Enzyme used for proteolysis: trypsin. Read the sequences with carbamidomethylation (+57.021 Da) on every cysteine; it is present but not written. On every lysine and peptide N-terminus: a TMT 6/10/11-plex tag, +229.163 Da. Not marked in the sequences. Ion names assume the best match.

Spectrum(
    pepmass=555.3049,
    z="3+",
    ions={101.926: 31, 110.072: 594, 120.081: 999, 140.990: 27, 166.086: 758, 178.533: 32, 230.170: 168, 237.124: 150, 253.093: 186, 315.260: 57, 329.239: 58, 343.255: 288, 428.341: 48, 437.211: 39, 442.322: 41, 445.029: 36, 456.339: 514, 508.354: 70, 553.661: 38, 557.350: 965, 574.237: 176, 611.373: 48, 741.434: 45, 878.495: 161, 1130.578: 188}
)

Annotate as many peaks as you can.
{"imm(H)": 110.072, "imm(F)": 120.081, "y1": 166.086, "tag ion": 230.170, "y2": 237.124, "int HD": 253.093, "b1": 329.239, "b2": 442.322, "b3": 557.350, "int PSHHD": 574.237, "b5": 741.434, "b6": 878.495, "b8": 1130.578}

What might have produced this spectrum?
1) VLDPSHHDIALAF	99%

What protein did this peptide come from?
Non-receptor tyrosine-protein kinase TYK2 (TYK2, P29597), residues 643 to 655.